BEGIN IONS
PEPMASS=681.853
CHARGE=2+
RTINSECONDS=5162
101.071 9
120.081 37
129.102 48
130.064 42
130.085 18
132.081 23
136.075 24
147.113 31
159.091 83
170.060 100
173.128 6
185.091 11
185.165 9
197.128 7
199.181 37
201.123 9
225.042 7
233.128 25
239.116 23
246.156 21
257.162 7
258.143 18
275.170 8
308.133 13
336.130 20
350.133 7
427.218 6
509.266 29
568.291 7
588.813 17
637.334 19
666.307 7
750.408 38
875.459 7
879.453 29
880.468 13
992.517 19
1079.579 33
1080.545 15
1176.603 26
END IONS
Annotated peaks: 147.113 -> y_1 +K | 275.170 -> y_2 +Q | 509.266 -> y_4 +SF | 637.334 -> y_5 +Q | 750.408 -> y_6 +L | 879.453 -> y_7 +E | 992.517 -> y_8 +L | 1079.579 -> y_9 +S | 1176.603 -> y_10 +P | 588.813 -> y_10(2+) | 129.102 -> y_1-H2O | 130.085 -> y_1-NH3 | 257.162 -> y_2-H2O | 258.143 -> y_2-NH3 | 173.128 -> internal SL-CO | 185.091 -> internal PS | 201.123 -> internal SL | 427.218 -> internal PSLE | 101.071 -> imm(Q) | 120.081 -> imm(F) | 159.091 -> imm(W)
Putative peptide: WPSLELQSFQK
Estimated confidence: secure, 99%
Other candidates: none found
Mods: none; Molecular formula: C64H95N15O18; Calculated monoisotopic mass: 1361.6980 Da; Explained intensity: 55%; Cleavages seen: 9 of 10; Measured neutral mass: 1361.691 Da; Order not shown by the fragments: S8-F9

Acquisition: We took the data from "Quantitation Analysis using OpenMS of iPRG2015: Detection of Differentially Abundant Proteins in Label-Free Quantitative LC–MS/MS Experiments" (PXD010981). Source organism: Saccharomyces cerevisiae. Enzyme used for proteolysis: trypsin. Fragmentation: HCD; instrument: Q Exactive.